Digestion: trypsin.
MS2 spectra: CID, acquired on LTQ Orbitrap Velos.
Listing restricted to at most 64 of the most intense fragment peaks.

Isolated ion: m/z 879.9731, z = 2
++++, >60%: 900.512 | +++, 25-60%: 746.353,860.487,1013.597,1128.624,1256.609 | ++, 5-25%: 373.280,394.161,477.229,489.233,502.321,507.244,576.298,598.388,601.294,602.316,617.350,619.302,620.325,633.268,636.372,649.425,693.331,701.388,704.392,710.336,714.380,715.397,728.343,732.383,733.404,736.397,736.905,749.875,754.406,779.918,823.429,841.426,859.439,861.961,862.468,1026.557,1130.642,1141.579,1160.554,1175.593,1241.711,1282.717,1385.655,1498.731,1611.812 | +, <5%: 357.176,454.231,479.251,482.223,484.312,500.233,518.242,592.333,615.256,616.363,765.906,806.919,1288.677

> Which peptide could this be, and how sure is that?
1. ISSTELN[Deamidated]IPVKVGSGQ[Deamidated]K [99%]

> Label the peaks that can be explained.
y5 = 477.229, y6 = 576.298, y7 = 704.392, y9 = 900.512, y10 = 1013.597, y11 = 1128.624, y12 = 1241.711, y14++ = 736.397, y15++ = 779.918, y16++ = 823.429, b5 = 518.242, b7 = 746.353, b8 = 859.439, b11++ = 592.333, b12 = 1282.717, b16++ = 806.919, b5-H2O = 500.233, b7-H2O = 728.343, b8-H2O = 841.426, b15-H2O++ = 733.404, y14++ 13C = 736.905

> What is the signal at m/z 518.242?
The peak at m/z 518.242 is assigned to b5, which represents the first 5 residues (ISSTE), charge 1+.

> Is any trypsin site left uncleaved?
No cut occurred after K11, so the count is 1.

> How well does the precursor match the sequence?
Theory gives m/z 879.9778; the error is then -5.4 ppm.